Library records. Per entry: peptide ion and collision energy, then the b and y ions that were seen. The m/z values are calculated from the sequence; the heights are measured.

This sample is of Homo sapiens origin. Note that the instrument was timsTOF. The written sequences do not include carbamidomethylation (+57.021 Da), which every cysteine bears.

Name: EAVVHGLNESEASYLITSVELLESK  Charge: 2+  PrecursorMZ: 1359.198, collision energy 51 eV
[476.271 100] = y4;[536.283 74] = b5;[706.388 65] = b7;[820.431 36] = b8;[949.474 84] = b9
[1005.546 99] = y9

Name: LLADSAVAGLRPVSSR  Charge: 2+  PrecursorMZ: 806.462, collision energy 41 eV
[545.304 100] = y5;[571.309 67] = b6;[670.377 60] = b7;[798.436 95] = b9;[1067.621 65] = b11

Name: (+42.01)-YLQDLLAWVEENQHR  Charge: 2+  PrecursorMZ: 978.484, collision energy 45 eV
[312.178 100] = y2;[440.236 57] = y3;[447.224 35] = b3;[554.279 50] = y4;[562.251 86] = b4
[675.335 48] = b5;[683.322 37] = y5;[788.419 25] = b6;[812.365 51] = y6;[859.456 93] = b7
[911.433 56] = y7;[1097.512 27] = y8;[1144.604 41] = b9;[1168.549 27] = y9;[1281.633 50] = y10

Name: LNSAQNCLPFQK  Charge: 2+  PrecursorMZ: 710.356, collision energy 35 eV
[422.240 53] = y3;[519.293 100] = y4;[628.305 33] = b6;[632.377 78] = y5;[792.407 77] = y6
[901.420 64] = b8;[906.450 42] = y7;[1034.509 63] = y8;[1105.546 46] = y9;[1192.578 22] = y10

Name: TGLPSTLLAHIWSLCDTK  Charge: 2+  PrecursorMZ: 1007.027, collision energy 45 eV
[248.160 39] = y2;[456.245 35] = b5;[523.218 92] = y4;[557.293 35] = b6;[636.302 100] = y5
[723.334 77] = y6;[783.461 45] = b8;[854.498 98] = b9;[909.413 59] = y7;[991.557 31] = b10
[1022.498 46] = y8;[1104.641 72] = b11;[1159.556 29] = y9;[1230.594 64] = y10;[1377.753 53] = b13
[1456.762 53] = y12;[1644.841 34] = y14

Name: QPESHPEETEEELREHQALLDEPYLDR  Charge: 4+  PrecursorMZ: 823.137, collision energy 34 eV
[226.119 60] = b2;[355.161 60] = b3;[403.230 31] = y3;[663.346 47] = y5;[666.843 100] = y11++
[676.305 48] = b6;[792.389 22] = y6;[799.894 55] = y13++;[907.416 53] = y7;[1020.500 40] = y8
[1035.438 49] = b9;[1063.529 29] = y17++;[1133.584 19] = y9;[1204.621 29] = y10;[1314.096 92] = b22++